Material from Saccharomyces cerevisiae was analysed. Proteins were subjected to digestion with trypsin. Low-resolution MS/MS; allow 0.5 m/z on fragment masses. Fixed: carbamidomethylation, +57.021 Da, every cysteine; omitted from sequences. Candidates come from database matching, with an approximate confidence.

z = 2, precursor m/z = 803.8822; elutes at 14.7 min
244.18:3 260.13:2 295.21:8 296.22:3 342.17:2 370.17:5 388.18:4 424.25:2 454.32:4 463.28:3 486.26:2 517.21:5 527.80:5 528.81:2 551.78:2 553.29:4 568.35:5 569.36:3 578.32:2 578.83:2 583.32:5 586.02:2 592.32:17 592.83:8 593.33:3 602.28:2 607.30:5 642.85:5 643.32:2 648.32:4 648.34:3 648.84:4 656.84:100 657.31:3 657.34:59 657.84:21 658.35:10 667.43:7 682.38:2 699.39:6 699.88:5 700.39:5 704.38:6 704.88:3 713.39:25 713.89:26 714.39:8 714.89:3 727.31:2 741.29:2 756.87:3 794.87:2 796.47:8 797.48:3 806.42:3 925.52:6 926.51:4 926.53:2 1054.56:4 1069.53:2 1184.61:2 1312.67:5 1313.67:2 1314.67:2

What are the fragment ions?
244.18: b2
295.21: y2
424.25: y3
454.32: b4
553.29: y4
568.35: b5
592.32: b10²⁺
656.84: b11²⁺
667.43: b6
682.38: y5
713.39: b12²⁺
796.47: b7
797.48: b7 13C
925.52: b8
926.51: b8 13C
1054.56: b9
1312.67: b11
1313.67: b11 13C

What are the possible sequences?
SRPLNVEEEEEIY, firm, 99%